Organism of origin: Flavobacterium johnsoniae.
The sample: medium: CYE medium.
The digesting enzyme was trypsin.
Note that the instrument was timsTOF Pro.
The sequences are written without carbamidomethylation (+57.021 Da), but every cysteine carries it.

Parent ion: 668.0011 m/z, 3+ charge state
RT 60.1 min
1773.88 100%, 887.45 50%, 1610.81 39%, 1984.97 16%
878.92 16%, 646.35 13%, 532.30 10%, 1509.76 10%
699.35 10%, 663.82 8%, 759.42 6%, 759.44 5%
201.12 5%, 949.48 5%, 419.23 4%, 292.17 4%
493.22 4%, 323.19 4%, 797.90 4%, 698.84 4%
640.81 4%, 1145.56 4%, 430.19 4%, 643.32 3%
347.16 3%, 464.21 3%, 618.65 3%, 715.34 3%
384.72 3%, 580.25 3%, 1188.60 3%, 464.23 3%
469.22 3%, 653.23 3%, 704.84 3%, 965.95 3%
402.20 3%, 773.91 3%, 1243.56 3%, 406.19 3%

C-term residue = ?
K, lysine.

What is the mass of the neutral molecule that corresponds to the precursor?
Applying (m/z − 1.00728) × 3 yields 2000.981 Da.

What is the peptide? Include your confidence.
DLYTIAHENGELNLQSGK 99%

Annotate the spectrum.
[(419.23, "y4"), (532.30, "y5"), (646.35, "y6"), (759.44, "y7"), (1188.60, "y11"), (698.84, "y13^2"), (1509.76, "y14"), (1610.81, "y15"), (1773.88, "y16"), (887.45, "y16^2"), (493.22, "b4"), (1243.56, "b11"), (402.20, "y4-NH3"), (878.92, "y16-NH3^2"), (201.12, "a2")]